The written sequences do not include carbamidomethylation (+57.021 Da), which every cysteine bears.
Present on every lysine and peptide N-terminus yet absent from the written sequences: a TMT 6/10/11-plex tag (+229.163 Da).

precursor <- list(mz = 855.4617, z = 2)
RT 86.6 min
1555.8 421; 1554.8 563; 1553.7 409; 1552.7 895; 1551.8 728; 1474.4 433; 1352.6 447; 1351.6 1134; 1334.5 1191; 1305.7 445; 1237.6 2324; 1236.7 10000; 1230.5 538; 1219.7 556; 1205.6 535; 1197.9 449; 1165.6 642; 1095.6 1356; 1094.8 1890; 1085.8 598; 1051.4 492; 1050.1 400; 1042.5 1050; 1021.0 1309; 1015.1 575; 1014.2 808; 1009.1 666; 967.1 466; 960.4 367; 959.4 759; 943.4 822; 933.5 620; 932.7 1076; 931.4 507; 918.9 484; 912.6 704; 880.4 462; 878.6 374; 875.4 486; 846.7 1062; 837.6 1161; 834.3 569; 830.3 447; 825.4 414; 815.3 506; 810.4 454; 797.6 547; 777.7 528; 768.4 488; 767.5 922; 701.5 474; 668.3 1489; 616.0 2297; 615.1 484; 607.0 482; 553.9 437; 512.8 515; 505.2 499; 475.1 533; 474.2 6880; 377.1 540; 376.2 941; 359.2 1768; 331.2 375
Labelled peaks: {"y1": 376.2, "y2": 505.2, "y3": 668.3, "y4": 767.5, "y5": 880.4, "y8": 1165.6, "y9": 1236.7, "y10": 1351.6, "b1": 359.2, "b2": 474.2, "b6": 830.3, "b7": 943.4, "b8": 1042.5, "b9": 1205.6, "b10": 1334.5, "y9-NH3": 1219.7, "a1": 331.2, "p-H2O 2+": 846.7, "b2 13C": 475.1, "y4 13C": 768.4, "y9 13C": 1237.6, "y10 13C": 1352.6}
Peptide: EDANGNIVYEK
Confidence: 0.99
PTMs: only the fixed ones; Elemental formula: C69[13C]8H122N16[15N]2O25; Calculated mass: 1708.9038 Da; Mass error: +3.0 ppm; Share of listed intensity explained: 55%; Cleavages seen: 8 of 10; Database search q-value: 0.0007; Protein match: Transmembrane glycoprotein NMB (Gpnmb, Q99P91); Residues: 108-118

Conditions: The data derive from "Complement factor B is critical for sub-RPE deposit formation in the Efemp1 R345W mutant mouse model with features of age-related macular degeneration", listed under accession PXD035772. Species sampled: Mus musculus. Protease for the digest: trypsin. Acquired on Orbitrap Fusion Lumos with CID. Fragment tolerance: 0.5 m/z.